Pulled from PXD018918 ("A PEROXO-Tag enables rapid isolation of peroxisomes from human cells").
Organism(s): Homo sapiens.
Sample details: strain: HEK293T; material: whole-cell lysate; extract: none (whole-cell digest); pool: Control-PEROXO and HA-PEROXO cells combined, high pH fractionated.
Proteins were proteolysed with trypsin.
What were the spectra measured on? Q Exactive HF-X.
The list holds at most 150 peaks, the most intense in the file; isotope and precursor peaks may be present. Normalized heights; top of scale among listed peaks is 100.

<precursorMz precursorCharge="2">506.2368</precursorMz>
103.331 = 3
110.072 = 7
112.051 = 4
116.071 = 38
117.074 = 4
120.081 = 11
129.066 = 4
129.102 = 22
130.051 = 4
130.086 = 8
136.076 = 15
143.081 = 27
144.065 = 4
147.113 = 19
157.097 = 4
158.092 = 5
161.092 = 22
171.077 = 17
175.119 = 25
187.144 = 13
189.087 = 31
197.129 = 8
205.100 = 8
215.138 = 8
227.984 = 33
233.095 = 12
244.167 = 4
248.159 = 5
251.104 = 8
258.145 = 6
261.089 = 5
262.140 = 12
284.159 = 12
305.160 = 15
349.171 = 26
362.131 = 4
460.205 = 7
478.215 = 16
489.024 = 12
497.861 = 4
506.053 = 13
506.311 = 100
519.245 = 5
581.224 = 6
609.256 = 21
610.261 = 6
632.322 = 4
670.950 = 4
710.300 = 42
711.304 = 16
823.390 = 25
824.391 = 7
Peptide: STLTMESDK (99%)
Chemical formula: C40H70N10O18S; Calculated mass: 1010.4590 Da; Precursor error: +0.0 ppm; Matched intensity: 49%; Termini: one end was not made by the enzyme
Ion assignments:
  147.113 y1
  262.140 y2
  349.171 y3
  478.215 y4
  609.256 y5
  710.300 y6
  823.390 y7
  189.087 b2
  129.102 y1-H2O
  130.086 y1-NH3
  460.205 y4-H2O
  171.077 b2-H2O
  284.159 b3-H2O
  161.092 a2
  187.144 internal TL-CO
  197.129 internal TL-H2O
  205.100 internal TM-CO
  215.138 internal TL
  233.095 internal TM
  261.089 internal ME
  610.261 y5+i
  711.304 y6+i
  824.391 y7+i